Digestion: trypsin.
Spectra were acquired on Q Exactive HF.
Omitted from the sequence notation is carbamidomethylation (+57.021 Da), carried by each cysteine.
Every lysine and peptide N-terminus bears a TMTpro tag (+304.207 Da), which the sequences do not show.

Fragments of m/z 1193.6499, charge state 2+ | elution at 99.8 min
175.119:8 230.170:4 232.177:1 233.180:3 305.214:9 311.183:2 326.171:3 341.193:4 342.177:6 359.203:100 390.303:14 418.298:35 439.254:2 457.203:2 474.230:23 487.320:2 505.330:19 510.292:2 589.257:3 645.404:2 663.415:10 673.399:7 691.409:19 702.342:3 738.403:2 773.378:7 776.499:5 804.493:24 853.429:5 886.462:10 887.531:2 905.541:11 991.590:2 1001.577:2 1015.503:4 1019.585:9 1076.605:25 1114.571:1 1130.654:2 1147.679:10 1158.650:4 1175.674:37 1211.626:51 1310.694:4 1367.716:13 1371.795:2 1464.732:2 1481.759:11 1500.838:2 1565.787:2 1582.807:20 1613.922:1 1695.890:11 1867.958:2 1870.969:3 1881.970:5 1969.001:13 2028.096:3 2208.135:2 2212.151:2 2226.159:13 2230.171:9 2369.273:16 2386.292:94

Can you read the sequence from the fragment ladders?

The precursor at m/z 1193.6499, charge 2+, has a neutral mass of 2385.285 Da.

y ions read from the C-terminal end; the starting point is water plus a proton (19.018):
y1 175.119: +156.101 = R
y3 359.203: +184.084 = a gap (could be P + S, in either order)
y4 474.230: +115.027 = D
y5 589.257: +115.027 = D
y6 702.342: +113.085 = L/I
y7 773.378: +71.036 = A
y8 886.462: +113.084 = L/I
y9 1015.503: +129.041 = E
y10 1114.571: +99.068 = V
y11 1211.626: +97.055 = P
y12 1310.694: +99.068 = V
y13 1367.716: +57.022 = G
y14 1481.759: +114.043 = N
y15 1582.807: +101.048 = T
y16 1695.890: +113.083 = L/I
y17 1881.970: +186.080 = W
y18 1969.001: +87.031 = S
Intact peptide (MH+) less the final y ion: 417.29 = L/I with the terminal +304.21

b-ion series, N-terminus onward, starting at 1.007 (a proton):
b1 418.298: +417.291 = L/I with the terminal +304.21
b2 505.330: +87.032 = S
b3 691.409: +186.079 = W
b4 804.493: +113.084 = L/I
b5 905.541: +101.048 = T
b6 1019.585: +114.044 = N
b7 1076.605: +57.020 = G
b8 1175.674: +99.069 = V
b10 1371.795: +196.121 = a gap (could be P + V, in either order)
b11 1500.838: +129.043 = E
b12 1613.922: +113.084 = L/I
b? 2028.096: +414.174 = residues left unassigned
From the end of the b ladder to the whole peptide (MH+, less water): 340.19 = residues left unassigned

So far the sequence reads LSWLTNGVPVELALDD[gap 184.084]R, with masses in place of the unread parts. Each L may be isoleucine.

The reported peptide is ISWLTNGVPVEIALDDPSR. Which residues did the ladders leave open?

184.084 Da is PS, whose residues add up to 184.085.
Peptide mass: 2385.286 Da (calculated).

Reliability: confident, 99%
Peaks accounted for: 175.119 (y1), 305.214 (intact tag), 326.171 (internal PVE), 341.193 (y3-H2O), 342.177 (y3-NH3), 359.203 (y3), 390.303 (a1), 418.298 (b1), 439.254 (internal PVEI), 457.203 (y4-NH3), 474.230 (y4), 487.320 (b2-H2O), 505.330 (b2), 510.292 (internal PVEIA), 589.257 (y5), 663.415 (a3), 673.399 (b3-H2O), 691.409 (b3), 702.342 (y6), 773.378 (y7), 776.499 (a4), 804.493 (b4), 886.462 (y8), 887.531 (b5-H2O), 905.541 (b5), 991.590 (a6), 1001.577 (b6-H2O), 1015.503 (y9), 1019.585 (b6), 1076.605 (b7), 1114.571 (y10), 1147.679 (a8), 1158.650 (b8-NH3), 1175.674 (b8), 1211.626 (y11), 1310.694 (y12), 1367.716 (y13), 1371.795 (b10), 1464.732 (y14-NH3), 1481.759 (y14), 1500.838 (b11), 1565.787 (y15-NH3), 1582.807 (y15), 1613.922 (b12), 1695.890 (y16), 1881.970 (y17), 1969.001 (y18), 2028.096 (b16), 2386.292 (precursor)